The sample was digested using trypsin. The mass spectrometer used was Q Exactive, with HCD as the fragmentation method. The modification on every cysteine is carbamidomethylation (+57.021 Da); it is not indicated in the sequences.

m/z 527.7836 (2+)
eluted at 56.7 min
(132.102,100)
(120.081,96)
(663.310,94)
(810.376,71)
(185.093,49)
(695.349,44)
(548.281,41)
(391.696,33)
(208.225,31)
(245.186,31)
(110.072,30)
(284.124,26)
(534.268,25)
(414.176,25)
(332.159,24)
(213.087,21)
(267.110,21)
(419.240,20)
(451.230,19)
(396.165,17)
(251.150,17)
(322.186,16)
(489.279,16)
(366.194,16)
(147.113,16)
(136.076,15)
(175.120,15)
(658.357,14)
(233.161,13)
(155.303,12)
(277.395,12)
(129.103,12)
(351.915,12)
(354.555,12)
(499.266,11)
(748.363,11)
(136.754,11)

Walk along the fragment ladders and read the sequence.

In neutral form, the 2+ precursor at m/z 527.7836 has a mass of 1053.553 Da.

y series, reading in from the C-terminus, initial value water plus a proton (19.018):
y1 132.102: +113.084 = L/I
y2 245.186: +113.084 = L/I
y ion 658.357: +413.171 = a gap, left open
The last y ion falls 396.20 short of MH+, which corresponds to a gap, left open

b ions read from the N-terminal end; the starting point is a proton (1.007):
b2 213.087: +212.080 = a gap consistent with D + P
b3 284.124: +71.037 = A
b5 534.268: +250.144 = a gap consistent with H + L/I
b6 663.310: +129.042 = E
b7 810.376: +147.066 = F
From the last b ion up to MH+ less water: 226.17 = maybe L/I + L/I

The complement of y 658.357 lies 113.09 from b 284.124: L/I
The complement of y 658.357 lies 137.06 from b 534.268: H

The steps fix {212.080}ALHEFLL, where a mass stands for residues that they leave open. L = Leu or Ile.

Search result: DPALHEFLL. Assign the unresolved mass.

212.080 = DP (calculated 212.080)
Calculated mass 1053.549 Da; observed 1053.553 Da.

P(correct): 0.99
Assigned peaks: immonium H = 110.072; immonium F = 120.081; y1 = 132.102; a2 = 185.093; b2 = 213.087; y2 = 245.186; internal LH = 251.150; internal HE = 267.110; b3 = 284.124; internal ALH = 322.186; b6(2+) = 332.159; internal HEF-H2O = 396.165; internal HEF = 414.176; internal PALH = 419.240; internal ALHE = 451.230; b5 = 534.268; internal PALHE = 548.281; y5 = 658.357; b6 = 663.310; internal PALHEF = 695.349; b7 = 810.376